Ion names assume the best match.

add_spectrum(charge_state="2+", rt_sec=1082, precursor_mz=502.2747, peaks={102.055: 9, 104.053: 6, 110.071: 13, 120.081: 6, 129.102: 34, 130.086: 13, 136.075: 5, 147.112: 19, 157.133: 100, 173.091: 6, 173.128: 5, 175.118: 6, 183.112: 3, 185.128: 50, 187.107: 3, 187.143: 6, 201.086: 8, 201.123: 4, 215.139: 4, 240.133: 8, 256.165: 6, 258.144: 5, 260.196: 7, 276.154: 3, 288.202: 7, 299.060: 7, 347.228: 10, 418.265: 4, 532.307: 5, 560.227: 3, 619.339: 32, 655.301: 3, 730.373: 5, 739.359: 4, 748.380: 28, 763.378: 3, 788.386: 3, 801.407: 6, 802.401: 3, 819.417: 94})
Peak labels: Imm-E at 102.055 | y1-H2O at 129.102 | y1-NH3 at 130.086 | y1 at 147.112 | a2 at 157.133 | int AE-CO at 173.091 | int SL-CO at 173.128 | int SL-H2O at 183.112 | b2 at 185.128 | int AE at 201.086 | int SL at 201.123 | b3 at 256.165 | y5-NH3++ at 258.144 | y2 at 260.196 | y3 at 347.228 | y4 at 418.265 | y5 at 532.307 | y6 at 619.339 | y7-H2O at 730.373 | y7 at 748.380 | y8-H2O at 801.407 | y8 at 819.417
Suggested sequence: ALAESNASLK
How sure: very strong
Formula: C42H74N12O16
Error: +0.3 ppm
Bond coverage: 8 of 9
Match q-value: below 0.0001
Precursor neutral mass: 1002.535 Da

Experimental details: Sample organism: Actinia fragacea. The peptides result from digestion with trypsin. MS instrument: Q Exactive HF.